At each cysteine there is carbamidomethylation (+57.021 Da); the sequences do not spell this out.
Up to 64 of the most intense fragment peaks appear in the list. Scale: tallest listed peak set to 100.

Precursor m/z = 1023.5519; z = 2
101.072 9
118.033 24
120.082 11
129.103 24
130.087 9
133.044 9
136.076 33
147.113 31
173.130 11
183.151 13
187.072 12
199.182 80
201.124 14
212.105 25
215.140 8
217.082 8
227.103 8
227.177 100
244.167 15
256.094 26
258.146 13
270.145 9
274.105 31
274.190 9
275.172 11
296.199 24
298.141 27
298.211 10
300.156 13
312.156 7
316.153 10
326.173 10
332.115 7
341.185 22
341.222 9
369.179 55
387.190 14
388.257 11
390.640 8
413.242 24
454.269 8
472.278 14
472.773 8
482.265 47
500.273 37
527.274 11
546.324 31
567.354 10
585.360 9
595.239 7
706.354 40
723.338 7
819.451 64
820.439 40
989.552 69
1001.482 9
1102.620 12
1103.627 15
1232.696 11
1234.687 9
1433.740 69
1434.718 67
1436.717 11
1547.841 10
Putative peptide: ILADSIN(deam)SEIGILCSALQK (firm)
Chemical formula: C88H152N22O31S; Precursor mass error: +8.7 ppm; Bonds covered: 13 of 18; Protein: Phenylalanine-4-hydroxylase (PAH, P00439); Position in protein: 432-450; Order not shown by the fragments: N7-E9, G11-I12, S15-A16
Fragment assignments:
* 147.11 = y1
* 275.17 = y2
* 388.26 = y3
* 546.32 = y5
* 706.35 = y6
* 819.45 = y7
* 989.55 = y9
* 1102.62 = y10
* 1433.74 = y13
* 227.18 = b2
* 298.21 = b3
* 413.24 = b4
* 500.27 = b5
* 129.10 = y1-H2O
* 130.09 = y1-NH3
* 258.15 = y2-NH3
* 482.27 = b5-H2O
* 199.18 = a2
* 472.28 = a5
* 173.13 = internal SI-CO
* 187.07 = internal AD
* 201.12 = internal SI
* 217.08 = internal SE
* 256.09 = internal ADS-H2O
* 274.11 = internal ADS
* 298.14 = internal DSI-H2O
* 300.16 = internal LAD
* 316.15 = internal DSI
* 387.19 = internal LADS
* 101.07 = Imm-Q
* 133.04 = Imm-C(cam)
* 1103.63 = y10 13C

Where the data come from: Sample: Homo sapiens. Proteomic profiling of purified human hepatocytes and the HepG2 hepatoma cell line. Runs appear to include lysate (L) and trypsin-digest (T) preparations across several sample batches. Sample details: method: Q Exactive, LC-MS/MS. Cleavage enzyme: trypsin. Fragmentation was done with HCD.